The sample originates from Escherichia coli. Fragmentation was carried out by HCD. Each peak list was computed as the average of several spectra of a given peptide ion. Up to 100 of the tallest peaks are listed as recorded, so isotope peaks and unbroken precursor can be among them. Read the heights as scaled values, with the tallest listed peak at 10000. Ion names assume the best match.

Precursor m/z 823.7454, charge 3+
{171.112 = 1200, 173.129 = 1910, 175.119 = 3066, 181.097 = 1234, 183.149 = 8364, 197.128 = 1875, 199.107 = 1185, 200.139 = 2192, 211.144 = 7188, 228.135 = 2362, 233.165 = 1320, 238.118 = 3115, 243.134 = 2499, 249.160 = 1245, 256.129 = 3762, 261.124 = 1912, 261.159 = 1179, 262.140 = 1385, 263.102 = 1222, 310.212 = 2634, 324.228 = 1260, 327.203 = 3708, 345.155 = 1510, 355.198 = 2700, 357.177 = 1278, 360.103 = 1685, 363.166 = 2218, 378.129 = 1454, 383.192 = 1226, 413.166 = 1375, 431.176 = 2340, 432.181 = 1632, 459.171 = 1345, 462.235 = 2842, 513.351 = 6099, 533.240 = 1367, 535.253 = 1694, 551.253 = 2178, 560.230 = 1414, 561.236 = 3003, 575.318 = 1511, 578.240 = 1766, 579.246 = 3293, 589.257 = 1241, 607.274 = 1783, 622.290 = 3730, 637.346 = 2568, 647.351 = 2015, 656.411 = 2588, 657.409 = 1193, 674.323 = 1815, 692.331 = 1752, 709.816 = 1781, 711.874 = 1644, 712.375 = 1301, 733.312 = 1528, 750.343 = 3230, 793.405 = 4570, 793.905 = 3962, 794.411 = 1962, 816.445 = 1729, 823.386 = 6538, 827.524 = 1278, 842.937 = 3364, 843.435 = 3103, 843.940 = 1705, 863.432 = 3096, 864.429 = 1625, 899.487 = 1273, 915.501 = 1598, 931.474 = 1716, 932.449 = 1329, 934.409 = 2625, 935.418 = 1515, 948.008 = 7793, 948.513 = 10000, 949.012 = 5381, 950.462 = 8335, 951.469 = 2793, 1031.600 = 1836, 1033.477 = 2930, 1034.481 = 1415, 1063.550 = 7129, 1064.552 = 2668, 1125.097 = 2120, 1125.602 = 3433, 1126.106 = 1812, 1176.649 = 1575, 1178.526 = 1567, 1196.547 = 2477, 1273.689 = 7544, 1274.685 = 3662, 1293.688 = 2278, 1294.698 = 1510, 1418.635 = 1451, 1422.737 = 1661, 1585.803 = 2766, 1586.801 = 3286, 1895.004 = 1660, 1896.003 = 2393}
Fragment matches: y2 = 262.140; y4 = 535.253; y5 = 622.290; y6 = 750.343; y7 = 863.432; y8 = 950.462; y9 = 1063.550; y11 = 1273.689; y11++ = 637.346; b3 = 363.166; b4 = 462.235; b5 = 575.318; b8 = 934.409; b9 = 1033.477; b10 = 1196.547; y6-NH3 = 733.312; y8-H2O = 932.449; b3-H2O = 345.155; b10-H2O = 1178.526; int PIL = 324.228; int DED = 360.103; int DEDV = 459.171; y7 13C = 864.429; b8 13C = 935.418; y8 13C = 951.469; b9 13C = 1034.481; y9 13C = 1064.552; y11 13C = 1274.685
Possible identities:
  FSQVIDEDVYPILSLQSC(+57.02)LDK: near certain
PTMs: carbamidomethylation on C18
Elemental formula: C110H173N25O37S
Intensity explained: 29%
Cleavages seen: 13 of 20
Protein's organism: Escherichia coli